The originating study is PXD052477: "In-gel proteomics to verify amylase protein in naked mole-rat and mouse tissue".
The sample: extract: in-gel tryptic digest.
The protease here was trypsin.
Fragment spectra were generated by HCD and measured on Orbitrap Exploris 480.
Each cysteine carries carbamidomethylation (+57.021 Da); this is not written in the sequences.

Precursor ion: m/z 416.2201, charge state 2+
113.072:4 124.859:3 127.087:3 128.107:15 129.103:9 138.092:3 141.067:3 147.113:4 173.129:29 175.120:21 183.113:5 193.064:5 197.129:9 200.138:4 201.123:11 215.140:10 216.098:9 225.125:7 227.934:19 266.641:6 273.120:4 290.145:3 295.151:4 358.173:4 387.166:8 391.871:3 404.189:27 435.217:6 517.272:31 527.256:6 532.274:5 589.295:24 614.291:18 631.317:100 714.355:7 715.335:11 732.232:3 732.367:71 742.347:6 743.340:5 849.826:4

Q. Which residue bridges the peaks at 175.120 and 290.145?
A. Here the gap is 115.025, a match for aspartate (D) with its residue mass of 115.027.

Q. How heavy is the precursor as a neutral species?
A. 830.426 Da, calculated as (m/z − 1.00728) × 2.

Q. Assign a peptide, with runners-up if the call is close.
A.
1. VTNINDR, probability 99%

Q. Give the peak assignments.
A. a2 (173.129); y1 (175.120); b2-H2O (183.113); b2 (201.123); internal TN (216.098); y2-NH3 (273.120); y2 (290.145); y6-NH3^2 (358.173); y3-NH3 (387.166); y3 (404.189); y4 (517.272); y5-NH3 (614.291); y5 (631.317); y6-H2O (714.355); y6-NH3 (715.335); y6 (732.367)

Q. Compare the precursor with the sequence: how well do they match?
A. Calculation gives m/z 416.2196, hence an error of +1.2 ppm.

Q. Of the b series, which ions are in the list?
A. b2.